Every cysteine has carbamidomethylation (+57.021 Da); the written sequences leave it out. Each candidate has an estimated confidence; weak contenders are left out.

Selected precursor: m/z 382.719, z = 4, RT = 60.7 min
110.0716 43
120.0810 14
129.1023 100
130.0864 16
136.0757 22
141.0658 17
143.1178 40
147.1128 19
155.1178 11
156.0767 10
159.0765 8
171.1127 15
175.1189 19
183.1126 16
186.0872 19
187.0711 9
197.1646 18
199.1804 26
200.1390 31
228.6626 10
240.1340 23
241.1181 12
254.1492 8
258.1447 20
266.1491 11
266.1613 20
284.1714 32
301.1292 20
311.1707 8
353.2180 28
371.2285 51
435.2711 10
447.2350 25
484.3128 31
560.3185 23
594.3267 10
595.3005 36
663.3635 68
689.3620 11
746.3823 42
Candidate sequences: {"KELIANLGEIYHK": "high"}
Formula: C70H114N18O20 | Calculated mass: 1526.8457 Da | Explained intensity: 66% | Backbone bonds with an ion: 9 of 12 | Protein match: EH domain-containing protein 1 (ehd1a, A0A8C4GNZ1) | Neutral mass: 1526.847 Da
Ions assigned:
y1-H2O	129.10
b3	371.23
immonium H	110.07
y6	746.38
internal LG-CO	143.12
y2	284.17
b4	484.31
b3-H2O	353.22
y3	447.24
b2-H2O	240.13
y4	560.32
immonium Y	136.08
internal YH	301.13
y2-H2O	266.16
b2	258.14
internal AN	186.09
y1	147.11
y1-NH3	130.09
internal LG	171.11
b2-NH3	241.12
y5	689.36
internal GE	187.07
internal GE-CO	159.08

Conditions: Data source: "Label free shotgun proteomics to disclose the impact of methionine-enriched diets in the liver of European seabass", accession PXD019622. The sample comes from Dicentrarchus labrax. The sample: material: liver; time: 85 days of feeding. Digestion protease: trypsin. Spectrometer: Q Exactive.